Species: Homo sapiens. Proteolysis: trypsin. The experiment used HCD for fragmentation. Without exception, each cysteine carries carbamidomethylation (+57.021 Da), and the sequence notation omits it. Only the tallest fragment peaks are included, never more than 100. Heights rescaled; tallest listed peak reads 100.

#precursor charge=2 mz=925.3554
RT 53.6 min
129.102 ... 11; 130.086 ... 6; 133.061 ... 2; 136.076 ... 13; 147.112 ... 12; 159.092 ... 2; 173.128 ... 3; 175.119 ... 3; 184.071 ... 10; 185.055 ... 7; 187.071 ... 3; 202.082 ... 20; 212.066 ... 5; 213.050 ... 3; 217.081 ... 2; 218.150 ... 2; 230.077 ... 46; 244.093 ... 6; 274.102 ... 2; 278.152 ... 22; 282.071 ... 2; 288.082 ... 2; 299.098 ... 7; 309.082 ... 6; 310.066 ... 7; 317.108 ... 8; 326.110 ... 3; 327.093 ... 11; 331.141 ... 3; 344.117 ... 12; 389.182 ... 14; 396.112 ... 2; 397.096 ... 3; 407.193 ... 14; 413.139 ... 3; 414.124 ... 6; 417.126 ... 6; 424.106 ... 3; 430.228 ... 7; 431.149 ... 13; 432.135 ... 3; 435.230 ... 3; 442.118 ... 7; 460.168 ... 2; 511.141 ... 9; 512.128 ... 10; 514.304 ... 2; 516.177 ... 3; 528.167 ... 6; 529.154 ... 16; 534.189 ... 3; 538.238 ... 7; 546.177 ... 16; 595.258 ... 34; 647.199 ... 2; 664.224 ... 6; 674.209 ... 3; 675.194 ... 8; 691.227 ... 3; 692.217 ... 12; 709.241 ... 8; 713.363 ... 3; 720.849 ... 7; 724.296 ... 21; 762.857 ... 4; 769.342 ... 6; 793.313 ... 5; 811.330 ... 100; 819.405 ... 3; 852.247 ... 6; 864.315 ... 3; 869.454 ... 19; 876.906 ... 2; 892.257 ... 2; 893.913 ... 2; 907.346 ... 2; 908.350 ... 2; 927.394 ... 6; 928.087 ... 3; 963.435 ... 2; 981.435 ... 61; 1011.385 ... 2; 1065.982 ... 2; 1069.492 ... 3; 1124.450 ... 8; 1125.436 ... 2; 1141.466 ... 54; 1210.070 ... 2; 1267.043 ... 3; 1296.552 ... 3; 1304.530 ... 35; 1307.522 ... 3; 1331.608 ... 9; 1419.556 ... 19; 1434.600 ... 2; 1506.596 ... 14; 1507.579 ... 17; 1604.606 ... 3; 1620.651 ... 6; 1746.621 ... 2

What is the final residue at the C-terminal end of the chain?
K, lysine.

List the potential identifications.
1) NDNSDYCGISEGMEMK	0.99

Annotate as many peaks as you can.
* 129.102 = y1-H2O
* 130.086 = y1-NH3
* 136.076 = Imm-Y
* 147.112 = y1
* 187.071 = internal EG
* 202.082 = a2
* 212.066 = b2-H2O
* 213.050 = b2-NH3
* 217.081 = internal SE
* 230.077 = b2
* 274.102 = internal SEG
* 278.152 = y2
* 299.098 = internal DNS-H2O
* 317.108 = internal DNS
* 326.110 = b3-H2O
* 327.093 = b3-NH3
* 331.141 = internal CGI
* 344.117 = b3
* 389.182 = y3-H2O
* 407.193 = y3
* 413.139 = b4-H2O
* 414.124 = b4-NH3
* 431.149 = b4
* 432.135 = internal DNSD
* 528.167 = b5-H2O
* 529.154 = b5-NH3
* 538.238 = y4
* 546.177 = b5
* 595.258 = y5
* 691.227 = b6-H2O
* 692.217 = b6-NH3
* 709.241 = b6
* 724.296 = y6
* 793.313 = y7-H2O
* 811.330 = y7
* 852.247 = b7-NH3
* 981.435 = y9
* 1141.466 = y10
* 1304.530 = y11
* 1419.556 = y12
* 1506.596 = y13

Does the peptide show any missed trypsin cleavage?
It has none.

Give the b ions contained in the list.
b2, b3, b4, b5 and b6.